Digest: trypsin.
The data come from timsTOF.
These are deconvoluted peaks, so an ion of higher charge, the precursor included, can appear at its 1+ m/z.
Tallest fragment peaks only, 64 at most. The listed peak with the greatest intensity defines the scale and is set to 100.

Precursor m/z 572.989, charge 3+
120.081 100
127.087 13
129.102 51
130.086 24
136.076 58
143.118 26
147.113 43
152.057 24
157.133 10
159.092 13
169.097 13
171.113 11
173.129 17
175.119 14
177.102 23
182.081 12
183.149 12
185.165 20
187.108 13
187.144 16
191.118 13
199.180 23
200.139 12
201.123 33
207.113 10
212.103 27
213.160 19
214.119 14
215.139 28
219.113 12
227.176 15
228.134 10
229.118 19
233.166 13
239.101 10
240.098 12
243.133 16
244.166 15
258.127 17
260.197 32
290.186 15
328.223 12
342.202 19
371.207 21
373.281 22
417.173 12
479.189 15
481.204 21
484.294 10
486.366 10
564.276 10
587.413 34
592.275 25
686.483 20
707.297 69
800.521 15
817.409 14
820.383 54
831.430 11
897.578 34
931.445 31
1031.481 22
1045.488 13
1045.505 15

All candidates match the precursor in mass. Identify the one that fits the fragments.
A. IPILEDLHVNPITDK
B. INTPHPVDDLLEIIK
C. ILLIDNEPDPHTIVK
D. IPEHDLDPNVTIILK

It is D, IPEHDLDPNVTIILK. The b and y ions that match come to 1 for A, 5 for B, 2 for C and 12 for D.

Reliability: 98%
Interpreted peaks: internal-PEHDLD (707.297) | b7 (820.383) | y1-H2O (129.102) | y1 (147.113) | y5 (587.413) | y8 (897.578) | y2 (260.197) | b5 (592.275) | y1-NH3 (130.086) | b9 (1031.481) | y3 (373.281) | internal-HDLD (481.204) | y6 (686.483) | y3²⁺ (187.144) | y7 (800.521) | internal-PEHD (479.189) | a2 (183.149) | internal-TII (328.223) | a5 (564.276) | y4 (486.366)